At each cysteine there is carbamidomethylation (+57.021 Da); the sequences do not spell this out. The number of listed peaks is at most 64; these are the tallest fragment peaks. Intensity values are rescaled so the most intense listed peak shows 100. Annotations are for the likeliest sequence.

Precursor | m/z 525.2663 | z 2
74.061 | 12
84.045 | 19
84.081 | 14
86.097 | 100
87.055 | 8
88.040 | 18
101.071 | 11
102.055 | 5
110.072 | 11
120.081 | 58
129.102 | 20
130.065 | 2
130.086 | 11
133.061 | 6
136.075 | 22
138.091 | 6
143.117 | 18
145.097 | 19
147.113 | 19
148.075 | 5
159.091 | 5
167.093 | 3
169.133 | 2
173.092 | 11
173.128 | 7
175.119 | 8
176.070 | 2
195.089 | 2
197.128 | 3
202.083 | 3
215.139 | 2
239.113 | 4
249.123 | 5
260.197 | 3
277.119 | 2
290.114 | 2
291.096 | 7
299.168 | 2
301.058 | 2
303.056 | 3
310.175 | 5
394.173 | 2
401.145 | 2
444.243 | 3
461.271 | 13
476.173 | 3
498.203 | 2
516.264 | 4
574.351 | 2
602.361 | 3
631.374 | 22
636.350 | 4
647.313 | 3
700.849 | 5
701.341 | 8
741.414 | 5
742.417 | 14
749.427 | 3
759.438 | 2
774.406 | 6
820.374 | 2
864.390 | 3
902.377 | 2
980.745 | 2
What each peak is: 84.05: imm(Q-NH3) | 84.08: imm(K-NH3) | 86.10: imm(L/I) | 87.06: imm(N) | 88.04: imm(D) | 101.07: imm(Q) | 120.08: imm(F) | 129.10: y1-H2O | 130.09: y1-NH3 | 147.11: y1 | 148.08: a1 | 176.07: b1 | 202.08: int(NS) | 260.20: y2 | 291.10: b2 | 299.17: int(QGI) | 401.15: b3-H2O | 444.24: y4-NH3 | 461.27: y4 | 476.17: b4 | 516.26: prec-H2O(2+) | 574.35: y5 | 631.37: y6 | 741.41: y7-H2O | 742.42: y7-NH3 | 759.44: y7
Possible peptides:
* [Formyl]-FDQGINSIK, probability 85%
Mods: formylation on the N-terminus | Molecular formula: C46H72N12O16 | Theoretical neutral mass: 1048.5189 Da | Cleavages seen: 7 of 8 | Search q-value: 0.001 | Measured neutral mass: 1048.518 Da | Order not fixed by the main ion series: N6-S7

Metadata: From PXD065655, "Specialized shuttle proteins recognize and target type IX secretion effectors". Organism(s): Flavobacterium johnsoniae. Enzymatic digestion was performed using trypsin. MS used: Q Exactive Plus. Processing: isotope clusters collapsed and converted to charge 1; other peaks left as measured.